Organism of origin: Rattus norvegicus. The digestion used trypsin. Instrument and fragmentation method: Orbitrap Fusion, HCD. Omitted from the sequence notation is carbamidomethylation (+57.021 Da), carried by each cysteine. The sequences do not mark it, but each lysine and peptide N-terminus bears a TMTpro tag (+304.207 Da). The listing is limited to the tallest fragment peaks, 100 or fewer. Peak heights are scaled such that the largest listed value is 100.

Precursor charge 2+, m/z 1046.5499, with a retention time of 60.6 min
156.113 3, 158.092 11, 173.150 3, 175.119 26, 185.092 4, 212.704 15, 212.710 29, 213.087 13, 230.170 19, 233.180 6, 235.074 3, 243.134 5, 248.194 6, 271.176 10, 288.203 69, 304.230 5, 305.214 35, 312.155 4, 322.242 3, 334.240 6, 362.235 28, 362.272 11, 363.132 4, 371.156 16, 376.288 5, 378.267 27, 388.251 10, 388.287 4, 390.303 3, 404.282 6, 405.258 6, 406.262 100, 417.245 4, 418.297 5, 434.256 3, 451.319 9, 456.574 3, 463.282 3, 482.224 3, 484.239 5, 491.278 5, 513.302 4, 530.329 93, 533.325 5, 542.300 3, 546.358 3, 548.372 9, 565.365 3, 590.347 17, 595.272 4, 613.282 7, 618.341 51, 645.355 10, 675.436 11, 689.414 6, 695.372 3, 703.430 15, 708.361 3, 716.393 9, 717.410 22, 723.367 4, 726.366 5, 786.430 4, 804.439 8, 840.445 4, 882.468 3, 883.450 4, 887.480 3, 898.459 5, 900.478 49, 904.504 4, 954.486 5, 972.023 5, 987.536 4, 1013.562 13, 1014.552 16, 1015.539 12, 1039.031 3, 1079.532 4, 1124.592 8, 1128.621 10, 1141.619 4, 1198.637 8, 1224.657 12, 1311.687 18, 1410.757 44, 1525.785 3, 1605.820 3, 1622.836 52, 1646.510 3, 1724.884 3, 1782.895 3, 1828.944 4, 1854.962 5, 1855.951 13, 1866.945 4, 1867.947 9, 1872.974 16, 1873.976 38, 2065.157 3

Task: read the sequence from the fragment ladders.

With m/z 1046.5499 and charge 2+, the precursor has a neutral mass of 2091.085 Da.

The y series goes from the C-terminus, and its starting value is water plus a proton (19.018):
y1 175.119: +156.101 = R
y2 288.203: +113.084 = L/I
y3 417.245: +129.042 = E
y4 530.329: +113.084 = L/I
y5 645.355: +115.026 = D
y6 716.393: +71.038 = A
y8 900.478: +184.085 = a gap that fits P + S (order open)
y9 1013.562: +113.084 = L/I
y10 1141.619: +128.057 = Q
Last y ion to MH+: 950.47 = residues left unassigned

Start at 1.007 (a proton) and follow the b series from the N-terminus:
b1 406.262: +405.255 = T with the terminal +304.21
b3 618.341: +212.079 = a gap that fits D + P (order open)
b4 717.410: +99.069 = V
b5 804.439: +87.029 = S
b7 1079.532: +275.093 = a gap that fits M(+15.99) + Q (order open)

b 804.439 plus y 1141.619 differs from the neutral mass plus two protons by 147.04 = M(+15.99)

The steps fix T[gap 212.079]VSM(ox)QL[gap 184.085]ADLELR, where a mass stands for residues that they leave open. Read L as L or I.

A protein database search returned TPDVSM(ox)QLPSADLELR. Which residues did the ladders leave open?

- PD: calculated 212.080, observed 212.079
- PS: calculated 184.085, observed 184.085
The whole peptide comes to 2091.084 Da, against 2091.085 measured.

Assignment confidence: secure, 99%
Ions assigned:
158.092: y1-NH3
175.119: y1
185.092: internal PS
213.087: internal PD
235.074: internal SM(ox)
243.134: internal LE
271.176: y2-NH3
288.203: y2
305.214: intact tag
312.155: internal PDV
363.132: internal SM(ox)Q
371.156: internal PSAD
378.267: a1
406.262: b1
417.245: y3
484.239: internal PSADL
513.302: y4-NH3
530.329: y4
590.347: a3
613.282: internal PSADLE
618.341: b3
645.355: y5
689.414: a4
716.393: y6
717.410: b4
786.430: b5-H2O
804.439: b5
882.468: y8-H2O
883.450: y8-NH3
887.480: b6-CH4SO
900.478: y8
1013.562: y9
1014.552: parent-CH4SO(2+)
1015.539: b7-CH4SO
1079.532: b7
1124.592: y10-NH3
1128.621: b8-CH4SO
1141.619: y10
1224.657: y11-CH4SO
1311.687: y12-CH4SO
1410.757: y13-CH4SO
1525.785: y14-CH4SO
1622.836: y15-CH4SO